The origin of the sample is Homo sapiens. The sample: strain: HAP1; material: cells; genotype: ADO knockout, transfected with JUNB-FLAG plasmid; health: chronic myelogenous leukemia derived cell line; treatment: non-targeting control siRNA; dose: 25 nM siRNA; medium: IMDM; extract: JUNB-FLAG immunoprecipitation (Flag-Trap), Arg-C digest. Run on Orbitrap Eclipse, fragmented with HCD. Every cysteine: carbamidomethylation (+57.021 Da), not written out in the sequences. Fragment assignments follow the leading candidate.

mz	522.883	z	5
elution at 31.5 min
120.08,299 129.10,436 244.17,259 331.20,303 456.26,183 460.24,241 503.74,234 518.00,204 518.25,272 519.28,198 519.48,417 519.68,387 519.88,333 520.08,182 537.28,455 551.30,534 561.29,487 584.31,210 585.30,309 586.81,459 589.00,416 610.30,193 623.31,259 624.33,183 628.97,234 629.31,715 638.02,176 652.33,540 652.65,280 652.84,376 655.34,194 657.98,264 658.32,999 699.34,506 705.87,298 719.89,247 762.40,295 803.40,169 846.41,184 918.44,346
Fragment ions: 120.08 (imm(F)), 456.26 (b4), 519.28 (prec-H2O⁵⁺), 519.48 (prec-NH3⁵⁺), 519.68 (prec-NH3⁵⁺ 13C), 519.88 (prec-NH3⁵⁺ 13C2), 520.08 (prec-NH3⁵⁺ 13C3), 537.28 (y9²⁺), 551.30 (y14³⁺), 585.30 (b5), 586.81 (y10²⁺), 589.00 (y15³⁺), 638.02 (y16³⁺), 655.34 (y11²⁺), 699.34 (b6), 705.87 (y12²⁺), 719.89 (b12²⁺), 762.40 (y13²⁺), 846.41 (b7)
Likeliest peptide: ARVEENFLKLTHVQRQEAAQSR
Confidence: 0.90
Next best: nothing close
Elemental formula: C111H184N38O35
Intensity explained: 46%
Backbone bonds with an ion: 10 of 21
Protein: PAT complex subunit CCDC47 (CCDC47, Q96A33)
Location: 411-432
Observed mass: 2609.379 Da
Residues whose order the peaks leave open: A1-E4, Q14-R22